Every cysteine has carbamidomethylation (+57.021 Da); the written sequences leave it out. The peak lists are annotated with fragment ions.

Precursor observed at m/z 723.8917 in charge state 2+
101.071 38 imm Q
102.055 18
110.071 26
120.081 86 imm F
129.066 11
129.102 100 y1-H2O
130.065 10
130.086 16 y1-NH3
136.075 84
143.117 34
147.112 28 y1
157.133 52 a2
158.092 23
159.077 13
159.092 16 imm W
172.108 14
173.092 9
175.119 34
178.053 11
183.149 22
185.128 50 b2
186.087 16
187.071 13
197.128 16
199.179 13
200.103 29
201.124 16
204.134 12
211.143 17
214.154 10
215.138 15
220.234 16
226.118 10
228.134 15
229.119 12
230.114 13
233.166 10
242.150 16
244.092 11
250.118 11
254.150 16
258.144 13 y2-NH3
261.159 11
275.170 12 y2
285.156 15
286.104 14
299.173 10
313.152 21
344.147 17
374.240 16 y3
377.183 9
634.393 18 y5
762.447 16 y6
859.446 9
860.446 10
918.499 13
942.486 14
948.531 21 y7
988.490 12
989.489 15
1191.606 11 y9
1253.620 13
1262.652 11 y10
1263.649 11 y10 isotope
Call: ALADQWQFLVQK, probability 99%
Calculated mass: 1445.7667 Da
Error: +1.5 ppm
Bond coverage: 8 of 11
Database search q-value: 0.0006
Protein's organism: Homo sapiens
Neutral mass: 1445.769 Da
Termini: one end was not made by the enzyme
Residues the ladder does not order: A1-L2, D4-Q5, F8-L9

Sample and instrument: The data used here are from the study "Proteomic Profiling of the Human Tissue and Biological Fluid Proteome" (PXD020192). Species of origin: Homo sapiens. Sample details: material: medulla oblongata; clinical group: normal. Proteins were cut into peptides with trypsin. MS2 spectra: HCD, acquired on Q Exactive HF.